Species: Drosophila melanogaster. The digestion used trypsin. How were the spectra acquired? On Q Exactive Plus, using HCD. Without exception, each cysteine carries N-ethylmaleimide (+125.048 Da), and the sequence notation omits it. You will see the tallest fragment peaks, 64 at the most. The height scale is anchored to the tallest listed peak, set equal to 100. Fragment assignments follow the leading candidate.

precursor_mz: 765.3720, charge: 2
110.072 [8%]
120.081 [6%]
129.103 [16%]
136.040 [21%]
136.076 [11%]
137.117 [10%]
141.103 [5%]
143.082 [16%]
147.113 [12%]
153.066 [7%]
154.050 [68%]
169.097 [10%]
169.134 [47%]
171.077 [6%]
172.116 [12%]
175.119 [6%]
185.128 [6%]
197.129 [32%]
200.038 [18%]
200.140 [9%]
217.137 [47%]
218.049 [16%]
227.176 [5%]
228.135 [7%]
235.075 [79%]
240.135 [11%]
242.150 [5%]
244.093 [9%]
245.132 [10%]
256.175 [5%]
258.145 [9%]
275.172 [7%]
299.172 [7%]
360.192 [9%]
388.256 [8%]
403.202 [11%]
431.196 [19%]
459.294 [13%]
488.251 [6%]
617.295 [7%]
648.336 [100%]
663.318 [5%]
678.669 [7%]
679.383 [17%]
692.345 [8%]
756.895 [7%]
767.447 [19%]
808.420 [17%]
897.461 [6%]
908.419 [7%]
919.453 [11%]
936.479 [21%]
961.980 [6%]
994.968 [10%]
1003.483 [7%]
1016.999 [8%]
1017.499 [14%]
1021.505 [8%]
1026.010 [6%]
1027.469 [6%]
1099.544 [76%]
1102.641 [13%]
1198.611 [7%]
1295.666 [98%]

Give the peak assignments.
147.113 (y1 +K), 275.172 (y2 +Q), 388.256 (y3 +L), 459.294 (y4 +A), 679.383 (y6 +GY), 808.420 (y7 +E), 936.479 (y8 +Q), 1099.544 (y9 +Y), 1198.611 (y10 +V), 1295.666 (y11 +P), 648.336 (y11++), 235.075 (b2 +SM(ox)), 431.196 (b4 +PV), 129.103 (y1-H2O), 258.145 (y2-NH3), 919.453 (y8-NH3), 171.077 (b2-CH4SO), 403.202 (a4), 169.134 (int. PV-CO), 185.128 (int. AL), 197.129 (int. PV), 242.150 (int. LQ), 360.192 (int. PVY), 488.251 (int. PVYQ), 617.295 (int. PVYQE), 136.076 (imm(Y))

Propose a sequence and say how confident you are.
SM(ox)PVYQEGYALQK (99%)

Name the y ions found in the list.
y1, y2, y3, y4, y6, y7, y8, y9, y10 and y11.